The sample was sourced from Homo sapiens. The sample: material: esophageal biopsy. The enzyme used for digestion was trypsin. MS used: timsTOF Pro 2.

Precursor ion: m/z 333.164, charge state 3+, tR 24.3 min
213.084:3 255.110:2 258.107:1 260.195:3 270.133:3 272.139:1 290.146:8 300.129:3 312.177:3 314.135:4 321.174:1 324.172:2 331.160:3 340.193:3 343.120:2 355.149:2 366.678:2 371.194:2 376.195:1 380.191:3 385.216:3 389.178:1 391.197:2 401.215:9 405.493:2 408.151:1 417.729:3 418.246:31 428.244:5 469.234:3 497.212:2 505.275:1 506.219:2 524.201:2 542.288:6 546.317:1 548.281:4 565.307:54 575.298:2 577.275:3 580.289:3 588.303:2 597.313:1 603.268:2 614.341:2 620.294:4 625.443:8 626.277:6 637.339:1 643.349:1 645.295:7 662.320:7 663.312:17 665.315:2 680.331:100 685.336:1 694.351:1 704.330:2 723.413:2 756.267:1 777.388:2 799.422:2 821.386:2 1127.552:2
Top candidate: YGPDFKDR (99%)
Mods: none | Calculated monoisotopic mass: 996.4665 Da | Bonds covered: 5 of 7 | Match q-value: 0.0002 | Species: Homo sapiens | Precursor neutral mass: 996.470 Da | Order not shown by the fragments: Y1-G2, D7-R8
Peak assignments:
272.139 y2-H2O
290.146 y2
300.129 b3-H2O
380.191 y6-H2O^2
391.197 DFK internal
401.215 y3-NH3
418.246 y3
548.281 y4-NH3
565.307 y4
662.320 y5-H2O
663.312 y5-NH3
680.331 y5
777.388 y6